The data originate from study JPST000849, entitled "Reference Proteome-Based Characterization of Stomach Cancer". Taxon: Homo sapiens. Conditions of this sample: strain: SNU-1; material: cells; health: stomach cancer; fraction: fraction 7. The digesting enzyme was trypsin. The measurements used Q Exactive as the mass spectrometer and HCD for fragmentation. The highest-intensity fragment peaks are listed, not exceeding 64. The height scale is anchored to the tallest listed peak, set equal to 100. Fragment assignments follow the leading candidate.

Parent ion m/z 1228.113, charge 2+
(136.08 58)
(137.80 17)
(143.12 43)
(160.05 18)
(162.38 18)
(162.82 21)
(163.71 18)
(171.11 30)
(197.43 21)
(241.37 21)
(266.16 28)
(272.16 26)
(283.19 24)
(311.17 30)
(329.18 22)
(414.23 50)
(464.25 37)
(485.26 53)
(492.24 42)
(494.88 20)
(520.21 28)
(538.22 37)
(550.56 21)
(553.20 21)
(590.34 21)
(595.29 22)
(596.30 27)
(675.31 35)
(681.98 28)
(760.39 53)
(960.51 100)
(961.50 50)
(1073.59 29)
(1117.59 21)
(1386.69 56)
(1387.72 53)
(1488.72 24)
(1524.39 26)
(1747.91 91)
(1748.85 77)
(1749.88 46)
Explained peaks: 283.19 [y2]; 414.23 [y3]; 485.26 [y4]; 760.39 [y6]; 960.51 [y8]; 1073.59 [y9]; 1747.91 [y15]; 171.11 [b2]; 272.16 [b3]; 329.18 [b4]; 492.24 [b5]; 266.16 [y2-17]; 596.30 [y5-17]; 311.17 [b4-18]; 143.12 [a2]; 464.25 [a5]; 675.31 [internal-PYTGQQ]; 136.08 [imm. Y]
Call: AVTGYTDPYTGQQISLFQAMQK[Label:13C(6)15N(2)]
Estimated probability: 99%
Mods: a heavy SILAC label on K22
Elemental formula: C103[13C]6H167N25[15N]2O35S
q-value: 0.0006
Source protein: Epiplakin (EPPK1, P58107)
Species: Homo sapiens